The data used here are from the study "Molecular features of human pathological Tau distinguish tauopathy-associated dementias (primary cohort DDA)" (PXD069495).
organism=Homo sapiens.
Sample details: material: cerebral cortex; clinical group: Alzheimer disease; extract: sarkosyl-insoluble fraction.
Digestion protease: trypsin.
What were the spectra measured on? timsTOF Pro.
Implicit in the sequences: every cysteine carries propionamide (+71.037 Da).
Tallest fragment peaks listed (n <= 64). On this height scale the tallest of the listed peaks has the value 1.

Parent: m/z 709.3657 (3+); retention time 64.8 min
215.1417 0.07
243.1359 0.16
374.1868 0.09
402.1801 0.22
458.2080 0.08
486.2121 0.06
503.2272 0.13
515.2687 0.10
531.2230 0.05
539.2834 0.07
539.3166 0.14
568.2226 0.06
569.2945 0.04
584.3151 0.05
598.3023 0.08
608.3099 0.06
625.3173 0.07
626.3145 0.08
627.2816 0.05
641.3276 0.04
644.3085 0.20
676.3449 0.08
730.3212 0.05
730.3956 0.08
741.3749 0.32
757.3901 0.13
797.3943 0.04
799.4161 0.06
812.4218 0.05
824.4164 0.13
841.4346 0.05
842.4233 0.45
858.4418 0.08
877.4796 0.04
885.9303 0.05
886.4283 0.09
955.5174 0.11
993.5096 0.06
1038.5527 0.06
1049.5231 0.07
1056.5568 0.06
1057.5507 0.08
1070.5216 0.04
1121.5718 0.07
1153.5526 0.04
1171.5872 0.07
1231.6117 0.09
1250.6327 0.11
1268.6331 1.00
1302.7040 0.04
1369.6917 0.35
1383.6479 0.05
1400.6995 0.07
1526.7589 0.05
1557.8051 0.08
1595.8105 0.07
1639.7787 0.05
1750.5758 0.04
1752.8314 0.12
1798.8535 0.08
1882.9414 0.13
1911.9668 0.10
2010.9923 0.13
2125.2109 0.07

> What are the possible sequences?
  LEICNLTPDTLTSDTYKK (0.99)

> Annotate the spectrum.
215.1417 (a2+), 243.1359 (b2+), 402.1801 (ICN internal), 503.2272 (CNLT internal), 515.2687 (ICNL internal), 531.2230 (EICN internal), 539.3166 (y4+), 626.3145 (y11-NH3++), 627.2816 (b5-NH3+), 644.3085 (b5+), 676.3449 (y12-H2O++), 741.3749 (y6+), 757.3901 (b6+), 824.4164 (y7-H2O+), 842.4233 (y7+), 858.4418 (b7+), 885.9303 (y15++), 886.4283 (y15++ isotope), 955.5174 (y8+), 1038.5527 (y9-H2O+), 1056.5568 (y9+), 1057.5507 (y9+ isotope), 1070.5216 (b9+), 1153.5526 (b10-H2O+), 1171.5872 (b10+), 1250.6327 (y11-H2O+), 1268.6331 (y11+), 1369.6917 (y12+), 1752.8314 (y15-H2O+)

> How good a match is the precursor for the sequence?
The calculated value is m/z 709.3610, and the resulting error is +6.6 ppm.